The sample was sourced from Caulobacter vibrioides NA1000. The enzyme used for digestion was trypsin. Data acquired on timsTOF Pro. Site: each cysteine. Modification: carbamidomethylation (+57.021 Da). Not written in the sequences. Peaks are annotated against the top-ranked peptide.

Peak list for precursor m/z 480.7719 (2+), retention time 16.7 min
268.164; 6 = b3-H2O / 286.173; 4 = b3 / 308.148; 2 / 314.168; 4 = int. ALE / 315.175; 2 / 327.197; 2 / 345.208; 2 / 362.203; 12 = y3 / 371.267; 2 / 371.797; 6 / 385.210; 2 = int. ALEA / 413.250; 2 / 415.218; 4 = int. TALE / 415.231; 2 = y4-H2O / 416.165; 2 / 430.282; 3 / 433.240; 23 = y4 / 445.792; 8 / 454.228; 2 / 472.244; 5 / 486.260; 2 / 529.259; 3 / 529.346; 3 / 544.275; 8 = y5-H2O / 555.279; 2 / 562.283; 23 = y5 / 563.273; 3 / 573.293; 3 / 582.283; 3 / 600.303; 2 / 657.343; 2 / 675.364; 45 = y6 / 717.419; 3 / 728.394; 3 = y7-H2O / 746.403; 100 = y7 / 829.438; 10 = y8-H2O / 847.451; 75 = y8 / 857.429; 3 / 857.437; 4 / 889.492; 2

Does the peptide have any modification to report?
No modification to report.

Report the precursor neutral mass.
959.529 Da, from (m/z − 1.00728) × 2.

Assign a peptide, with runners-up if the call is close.
ITALEASQK
ID confidence: 0.99

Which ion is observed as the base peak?
That's y7 at m/z 746.403, in other words the last 7 residues (ALEASQK), charge 1+.

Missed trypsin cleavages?
The peptide contains none.

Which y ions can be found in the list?
y3, y4, y5, y6, y7 and y8.

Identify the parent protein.
Inner membrane protein (CCNA_00072, A0A0H3C2N3), residues 108 to 116.